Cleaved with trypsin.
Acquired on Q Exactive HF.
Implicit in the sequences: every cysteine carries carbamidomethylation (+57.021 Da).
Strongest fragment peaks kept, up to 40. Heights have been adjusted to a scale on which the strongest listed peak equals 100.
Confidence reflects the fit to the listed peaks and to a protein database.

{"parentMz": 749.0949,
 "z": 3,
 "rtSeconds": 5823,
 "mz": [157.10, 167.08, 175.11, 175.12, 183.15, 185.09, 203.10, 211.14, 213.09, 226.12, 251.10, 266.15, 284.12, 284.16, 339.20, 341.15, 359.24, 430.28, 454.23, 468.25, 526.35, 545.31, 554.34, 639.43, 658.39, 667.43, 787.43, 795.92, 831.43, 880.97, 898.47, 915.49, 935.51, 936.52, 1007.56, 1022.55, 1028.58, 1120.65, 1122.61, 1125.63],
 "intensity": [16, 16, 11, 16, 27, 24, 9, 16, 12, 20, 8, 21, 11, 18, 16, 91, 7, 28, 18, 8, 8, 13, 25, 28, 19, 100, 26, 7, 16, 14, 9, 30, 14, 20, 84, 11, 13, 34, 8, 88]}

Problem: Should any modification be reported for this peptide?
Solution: Nope.

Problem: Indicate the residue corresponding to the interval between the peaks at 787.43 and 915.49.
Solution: Observed difference: 128.06. Matching residue: glutamine (Q). Residue mass: 128.06.

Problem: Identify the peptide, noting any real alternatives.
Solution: RGALGVLPQDLPLQELDAAIR 0.99

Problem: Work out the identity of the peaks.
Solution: 667.43 -> b(7), 341.15 -> PQD internal, 1125.63 -> y(10), 1007.56 -> b(10), 1120.65 -> b(11), 915.49 -> y(8), 430.28 -> y(4), 639.43 -> a(7), 183.15 -> LP-CO internal, 787.43 -> y(7), 554.34 -> b(6), 226.12 -> PQ internal, 658.39 -> y(6), 157.10 -> GV internal, 175.12 -> y(1), 339.20 -> LPQ internal, 211.14 -> LP internal, 935.51 -> b(18)-NH3++, 1028.58 -> y(9), 545.31 -> y(5), 898.47 -> y(8)-NH3, 468.25 -> PLQE internal, 359.24 -> y(3)

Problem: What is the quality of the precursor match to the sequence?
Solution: Calculated m/z 749.0936 implies an error of +1.7 ppm.

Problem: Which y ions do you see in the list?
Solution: y1, y3, y4, y5, y6, y7, y8, y9 and y10.

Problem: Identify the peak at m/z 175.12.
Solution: At m/z 175.12 the ion is y(1), which denotes the last residue (R), charge 1+.

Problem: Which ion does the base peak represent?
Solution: What appears at m/z 667.43 is b(7), namely the first 7 residues (RGALGVL), charge 1+.